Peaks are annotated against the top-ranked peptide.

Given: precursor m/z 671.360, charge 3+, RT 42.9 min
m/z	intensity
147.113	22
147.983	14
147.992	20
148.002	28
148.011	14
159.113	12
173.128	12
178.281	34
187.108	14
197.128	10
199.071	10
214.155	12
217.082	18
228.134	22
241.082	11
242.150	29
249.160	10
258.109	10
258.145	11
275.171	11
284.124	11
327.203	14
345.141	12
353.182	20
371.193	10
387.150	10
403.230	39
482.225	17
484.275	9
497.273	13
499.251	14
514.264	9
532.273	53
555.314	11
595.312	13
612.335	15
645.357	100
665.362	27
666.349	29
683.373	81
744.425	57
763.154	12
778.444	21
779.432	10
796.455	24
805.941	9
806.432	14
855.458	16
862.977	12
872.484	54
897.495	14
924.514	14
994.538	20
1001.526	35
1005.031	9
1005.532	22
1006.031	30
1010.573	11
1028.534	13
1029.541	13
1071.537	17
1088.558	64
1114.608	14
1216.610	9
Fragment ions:
| m/z | ion |
|---|---|
| 147.113 | y1+ |
| 275.171 | y2+ |
| 403.230 | y4+ |
| 532.273 | y5+ |
| 645.357 | y6+ |
| 744.425 | y7+ |
| 872.484 | y8+ |
| 1001.526 | y9+ |
| 1088.558 | y10+ |
| 1216.610 | y11+ |
| 242.150 | b2+ |
| 499.251 | b4+ |
| 612.335 | b5+ |
| 683.373 | b6+ |
| 796.455 | b7+ |
| 924.514 | b8+ |
| 258.145 | y2-NH3+ |
| 514.264 | y5-H2O+ |
| 855.458 | y8-NH3+ |
| 1071.537 | y10-NH3+ |
| 353.182 | b3-NH3+ |
| 482.225 | b4-NH3+ |
| 595.312 | b5-NH3+ |
| 666.349 | b6-NH3+ |
| 778.444 | b7-H2O+ |
| 779.432 | b7-NH3+ |
| 214.155 | a2+ |
| 199.071 | SE-H2O internal |
| 217.082 | SE internal |
| 228.134 | QV internal |
| 258.109 | QE internal |
| 345.141 | QSE internal |
| 371.193 | LQE internal |
| 484.275 | LQEL internal |
Best hit: QLQELALQSEQVLEGAQK
Conf.: confident, 99%
PTMs: none
Chemical formula: C86H146N24O31
Explained intensity: 66%
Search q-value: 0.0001
Taxon: Homo sapiens

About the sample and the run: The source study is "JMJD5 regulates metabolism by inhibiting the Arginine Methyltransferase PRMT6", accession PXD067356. The study's record names Homo sapiens and Mus musculus. The sample: genotype: JMJD5 wild type. The proteins were cleaved with trypsin. The mass spectrometer used was Orbitrap Fusion Lumos, with HCD as the fragmentation method.